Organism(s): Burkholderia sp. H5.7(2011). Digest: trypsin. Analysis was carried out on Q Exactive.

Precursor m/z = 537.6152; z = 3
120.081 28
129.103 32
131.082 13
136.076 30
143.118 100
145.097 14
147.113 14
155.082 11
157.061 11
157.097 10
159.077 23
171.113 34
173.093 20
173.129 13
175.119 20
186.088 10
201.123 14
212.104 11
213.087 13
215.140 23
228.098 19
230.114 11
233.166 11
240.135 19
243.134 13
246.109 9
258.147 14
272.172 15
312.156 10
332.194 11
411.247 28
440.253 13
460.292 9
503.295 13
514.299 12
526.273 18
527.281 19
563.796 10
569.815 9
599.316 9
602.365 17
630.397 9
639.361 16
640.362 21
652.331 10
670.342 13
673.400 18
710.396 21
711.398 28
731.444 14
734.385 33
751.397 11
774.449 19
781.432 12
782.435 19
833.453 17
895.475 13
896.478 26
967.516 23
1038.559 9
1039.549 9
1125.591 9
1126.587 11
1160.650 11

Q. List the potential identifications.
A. GLSSAASAANAAIDHVR (0.99)

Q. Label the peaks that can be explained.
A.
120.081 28 ?
129.103 32 ?
131.082 13 ?
136.076 30 ?
143.118 100 a2
145.097 14 ?
147.113 14 ?
155.082 11 ?
157.061 11 ?
157.097 10 ?
159.077 23 ?
171.113 34 b2
173.093 20 ?
173.129 13 ?
175.119 20 y1
186.088 10 ?
201.123 14 ?
212.104 11 internal-SAA-H2O
213.087 13 ?
215.140 23 ?
228.098 19 internal-SSA-H2O
230.114 11 internal-SAA
233.166 11 ?
240.135 19 b3-H2O
243.134 13 ?
246.109 9 internal-SSA
258.147 14 b3
272.172 15 ?
312.156 10 ?
332.194 11 ?
411.247 28 y3
440.253 13 ?
460.292 9 ?
503.295 13 ?
514.299 12 ?
526.273 18 y4
527.281 19 ?
563.796 10 ?
569.815 9 ?
599.316 9 ?
602.365 17 ?
630.397 9 ?
639.361 16 y5
640.362 21 ?
652.331 10 ?
670.342 13 ?
673.400 18 ?
710.396 21 y6
711.398 28 ?
731.444 14 ?
734.385 33 ?
751.397 11 ?
774.449 19 ?
781.432 12 y7
782.435 19 ?
833.453 17 ?
895.475 13 y8
896.478 26 ?
967.516 23 ?
1038.559 9 ?
1039.549 9 ?
1125.591 9 ?
1126.587 11 ?
1160.650 11 ?